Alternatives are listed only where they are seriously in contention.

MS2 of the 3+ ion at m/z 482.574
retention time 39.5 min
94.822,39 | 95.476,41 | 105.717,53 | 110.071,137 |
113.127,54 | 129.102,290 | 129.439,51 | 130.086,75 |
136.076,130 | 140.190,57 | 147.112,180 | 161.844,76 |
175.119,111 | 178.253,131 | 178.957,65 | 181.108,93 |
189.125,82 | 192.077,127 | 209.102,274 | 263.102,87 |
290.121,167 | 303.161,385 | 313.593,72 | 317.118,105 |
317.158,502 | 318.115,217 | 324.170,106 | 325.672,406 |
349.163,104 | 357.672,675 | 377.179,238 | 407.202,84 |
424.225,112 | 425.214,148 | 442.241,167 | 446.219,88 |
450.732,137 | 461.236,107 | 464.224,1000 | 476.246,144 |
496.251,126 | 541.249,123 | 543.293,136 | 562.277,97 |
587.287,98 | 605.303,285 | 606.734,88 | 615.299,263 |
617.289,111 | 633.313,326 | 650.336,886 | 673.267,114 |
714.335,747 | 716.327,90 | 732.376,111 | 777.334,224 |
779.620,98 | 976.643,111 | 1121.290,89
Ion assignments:
  175.119 y1 +R
  617.289 y5
  714.335 y6 +P
  357.672 y6++
  407.202 y7++ +V
  209.102 b2 +AH
  496.251 b5 +SIS
  633.313 b6 +H
  317.158 b6++
  732.376 b7 +V
  650.336 y6-CH4SO
  325.672 y6-CH4SO++
  349.163 y6-NH3++
  615.299 b6-H2O
  181.108 a2
  425.214 int. HSIS
  110.071 imm H
Rank 1: AHSISHVPGTHM[Oxidation]R (confidence 0.99)
Modifications: oxidation on M12
Calculated mass: 1444.6994 Da
Cleavages seen: 6 of 12
Precursor neutral mass: 1444.700 Da
Order taken from the database: A1-H2, S3-S5, G9-M12

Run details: Sample details: organism: Saccharomyces cerevisiae. Protease used: trypsin. Precursors were fragmented using HCD.